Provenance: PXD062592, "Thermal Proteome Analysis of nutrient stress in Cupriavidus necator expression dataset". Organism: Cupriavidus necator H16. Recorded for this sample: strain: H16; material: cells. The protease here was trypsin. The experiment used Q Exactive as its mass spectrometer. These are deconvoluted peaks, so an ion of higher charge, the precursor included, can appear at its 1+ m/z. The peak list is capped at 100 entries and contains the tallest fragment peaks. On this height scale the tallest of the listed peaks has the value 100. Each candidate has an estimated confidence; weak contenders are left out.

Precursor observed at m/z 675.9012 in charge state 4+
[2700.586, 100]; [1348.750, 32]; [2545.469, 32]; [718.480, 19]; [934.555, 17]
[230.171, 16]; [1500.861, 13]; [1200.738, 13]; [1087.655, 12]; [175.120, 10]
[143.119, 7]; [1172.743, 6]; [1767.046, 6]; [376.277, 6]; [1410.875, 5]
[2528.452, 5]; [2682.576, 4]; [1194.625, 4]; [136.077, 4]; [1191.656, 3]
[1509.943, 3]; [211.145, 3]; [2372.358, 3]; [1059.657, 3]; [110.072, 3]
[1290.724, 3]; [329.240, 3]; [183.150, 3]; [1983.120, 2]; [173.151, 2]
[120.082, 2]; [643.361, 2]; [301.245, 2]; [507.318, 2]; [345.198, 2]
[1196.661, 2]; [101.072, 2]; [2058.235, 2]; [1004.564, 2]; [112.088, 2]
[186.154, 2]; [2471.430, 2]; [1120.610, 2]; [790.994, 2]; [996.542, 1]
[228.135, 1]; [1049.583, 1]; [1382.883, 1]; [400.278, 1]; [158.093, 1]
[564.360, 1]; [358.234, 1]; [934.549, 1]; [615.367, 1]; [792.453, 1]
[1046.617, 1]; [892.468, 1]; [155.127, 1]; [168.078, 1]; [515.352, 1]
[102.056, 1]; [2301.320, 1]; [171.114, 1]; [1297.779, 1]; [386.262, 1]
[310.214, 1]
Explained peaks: {"y1": 175.12, "y4": 718.48, "y6": 934.55, "y7": 1049.58, "y8": 1120.61, "y9": 1191.66, "y10": 1290.72, "y12": 1500.86, "y15": 2058.24, "y17": 2301.32, "y18": 2372.36, "b1": 329.24, "b2": 400.28, "b4": 643.36, "b6": 1087.66, "b7": 1200.74, "b8": 1297.78, "b9": 1410.88, "b10": 1509.94, "b11++": 790.99, "b13": 1767.05, "b15": 1983.12, "y1-NH3": 158.09, "y2-NH3": 515.35, "a1": 301.25, "a4": 615.37, "a6": 1059.66, "a7": 1172.74, "a9": 1382.88, "parent": 2700.59, "internal PLV": 310.21, "E immonium": 102.06, "R-NH3 immonium": 112.09, "tag ion": 230.17}
Proposed peptide: [+229.1629]-VANESK[+229.1629]IPLVAADTDSVK[+229.1629]R (99%)
PTMs: a TMT 6/10/11-plex tag on the N-terminus, a TMT 6/10/11-plex tag on K6 and a TMT 6/10/11-plex tag on K18 | Chemical formula: C110[13C]12H209N28[15N]3O36 | Theoretical neutral mass: 2699.5790 Da | Cleavages seen: 13 of 18 | Organism: Cupriavidus necator | Neutral mass: 2699.576 Da | Order not fixed by the main ion series: N3-E4, S5-K6, T14-D15, S16-K18